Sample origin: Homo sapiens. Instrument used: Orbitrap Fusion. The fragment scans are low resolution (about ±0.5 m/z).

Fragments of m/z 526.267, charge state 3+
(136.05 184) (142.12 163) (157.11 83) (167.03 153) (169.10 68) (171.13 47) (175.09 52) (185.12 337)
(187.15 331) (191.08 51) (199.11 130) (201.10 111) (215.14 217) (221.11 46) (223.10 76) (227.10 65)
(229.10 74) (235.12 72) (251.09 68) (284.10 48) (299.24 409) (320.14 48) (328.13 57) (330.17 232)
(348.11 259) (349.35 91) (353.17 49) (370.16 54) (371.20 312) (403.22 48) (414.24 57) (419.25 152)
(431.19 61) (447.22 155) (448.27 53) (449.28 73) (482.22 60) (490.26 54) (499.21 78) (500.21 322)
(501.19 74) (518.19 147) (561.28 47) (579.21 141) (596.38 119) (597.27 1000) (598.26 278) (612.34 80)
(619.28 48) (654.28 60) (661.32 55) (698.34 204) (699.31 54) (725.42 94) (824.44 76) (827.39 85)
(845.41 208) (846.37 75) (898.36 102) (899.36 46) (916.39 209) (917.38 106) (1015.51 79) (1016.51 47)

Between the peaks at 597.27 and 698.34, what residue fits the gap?
That is a gap of 101.07, so it matches threonine (T) (residue mass 101.05).

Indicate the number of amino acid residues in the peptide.
14 residues long.

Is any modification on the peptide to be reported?
Yes. To report: a heavy SILAC label on R14.

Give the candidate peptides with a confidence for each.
{"ITPSYVAFTPEGER(+10)": "confident"}

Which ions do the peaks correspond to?
imm(Y) at 136.05 | y1-H2O at 167.03 | y1 at 185.12 | a2 at 187.15 | b2 at 215.14 | a3 at 284.10 | y5 2+ at 299.24 | y3-H2O at 353.17 | y3 at 371.20 | y7-H2O 2+ at 414.24 | b8-H2O 2+ at 431.19 | y4 at 500.21 | y4 13C at 501.19 | y5-H2O at 579.21 | y5 at 597.27 | y5 13C at 598.26 | b6 at 661.32 | y6 at 698.34 | y6 13C at 699.31 | y7-H2O at 827.39 | y7 at 845.41 | y7 13C at 846.37 | y8 at 916.39 | y8 13C at 917.38 | y9 at 1015.51 | y9 13C at 1016.51

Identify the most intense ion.
The peak at m/z 597.27 comes from y5, that is, the last 5 residues (PEGER), charge 1+.